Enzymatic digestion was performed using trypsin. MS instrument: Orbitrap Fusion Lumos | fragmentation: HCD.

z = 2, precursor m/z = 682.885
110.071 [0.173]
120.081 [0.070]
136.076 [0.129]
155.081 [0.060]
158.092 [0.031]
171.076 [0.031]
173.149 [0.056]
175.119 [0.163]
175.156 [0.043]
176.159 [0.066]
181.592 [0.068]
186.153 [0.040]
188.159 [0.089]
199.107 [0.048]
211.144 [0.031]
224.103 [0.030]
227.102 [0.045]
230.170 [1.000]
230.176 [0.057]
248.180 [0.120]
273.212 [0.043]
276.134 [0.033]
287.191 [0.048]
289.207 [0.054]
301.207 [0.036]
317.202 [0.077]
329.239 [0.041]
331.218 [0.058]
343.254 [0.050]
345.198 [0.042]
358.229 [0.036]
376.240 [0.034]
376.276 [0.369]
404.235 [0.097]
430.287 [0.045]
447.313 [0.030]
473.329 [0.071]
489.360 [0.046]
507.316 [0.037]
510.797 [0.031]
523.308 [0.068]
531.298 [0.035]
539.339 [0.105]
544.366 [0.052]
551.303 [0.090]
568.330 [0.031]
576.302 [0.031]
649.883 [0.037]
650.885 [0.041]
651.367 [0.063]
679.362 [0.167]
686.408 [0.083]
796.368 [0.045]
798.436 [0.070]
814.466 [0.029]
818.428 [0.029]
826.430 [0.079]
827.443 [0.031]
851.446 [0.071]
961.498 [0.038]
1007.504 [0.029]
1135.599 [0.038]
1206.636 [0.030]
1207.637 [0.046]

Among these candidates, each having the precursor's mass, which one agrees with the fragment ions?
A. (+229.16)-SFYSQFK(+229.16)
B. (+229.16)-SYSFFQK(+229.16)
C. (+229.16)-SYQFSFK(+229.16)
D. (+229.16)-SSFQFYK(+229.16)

It is D, (+229.16)-SSFQFYK(+229.16).

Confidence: very high
Peak identities: F immonium at 120.081, Y immonium at 136.076, whole tag at 230.170, a1 at 289.207, b1 at 317.202, a2 at 376.240, y1 at 376.276, b2 at 404.235, a3 at 523.308, y2 at 539.339, b3 at 551.303, a4 at 651.367, b4 at 679.362, y3 at 686.408, a5 at 798.436, y4 at 814.466, b5 at 826.430